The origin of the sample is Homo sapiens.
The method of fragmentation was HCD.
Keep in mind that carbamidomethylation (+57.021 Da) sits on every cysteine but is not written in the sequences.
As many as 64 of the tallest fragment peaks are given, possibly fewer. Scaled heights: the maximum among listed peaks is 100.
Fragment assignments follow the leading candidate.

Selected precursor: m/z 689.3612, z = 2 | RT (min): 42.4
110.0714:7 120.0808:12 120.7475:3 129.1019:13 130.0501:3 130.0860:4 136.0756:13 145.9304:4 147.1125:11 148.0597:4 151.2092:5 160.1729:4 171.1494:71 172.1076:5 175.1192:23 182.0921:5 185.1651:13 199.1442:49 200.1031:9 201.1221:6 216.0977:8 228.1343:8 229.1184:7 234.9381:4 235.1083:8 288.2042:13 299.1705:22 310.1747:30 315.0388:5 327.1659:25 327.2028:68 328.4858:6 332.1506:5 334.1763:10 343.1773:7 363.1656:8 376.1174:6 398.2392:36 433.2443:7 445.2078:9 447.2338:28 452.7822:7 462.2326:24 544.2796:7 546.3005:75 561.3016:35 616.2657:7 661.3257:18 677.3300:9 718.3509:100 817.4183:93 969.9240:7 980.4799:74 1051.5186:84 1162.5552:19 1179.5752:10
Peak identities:
| m/z | ion |
|---|---|
| 147.1125 | y1+ |
| 310.1747 | y2+ |
| 447.2338 | y3+ |
| 546.3005 | y4+ |
| 661.3257 | y5+ |
| 718.3509 | y6+ |
| 817.4183 | y7+ |
| 980.4799 | y8+ |
| 1051.5186 | y9+ |
| 1179.5752 | y10+ |
| 199.1442 | b2+ |
| 327.2028 | b3+ |
| 398.2392 | b4+ |
| 561.3016 | b5+ |
| 129.1019 | y1-H2O+ |
| 130.0860 | y1-NH3+ |
| 1162.5552 | y10-NH3+ |
| 544.2796 | b5-NH3+ |
| 171.1494 | a2+ |
| 172.1076 | int QA-CO |
| 200.1031 | int QA |
| 228.1343 | int VQ |
| 235.1083 | int AY |
| 299.1705 | int VQA |
| 334.1763 | int AYV |
| 363.1656 | int QAY |
| 462.2326 | int VQAY |
| 110.0714 | immonium H |
| 136.0756 | immonium Y |
Peptide matches:
- VVQAYVGDVHYK	confident, 99%
PTMs: none
Chemical formula: C64H96N16O18
Calculated mass: 1376.7089 Da
Matched intensity: 81%
Bond coverage: 10 of 11
Protein: Plasma membrane calcium-transporting ATPase 2 (ATP2B2, Q01814)
Location: 511-522
Observed mass: 1376.708 Da
Order not shown by the fragments: none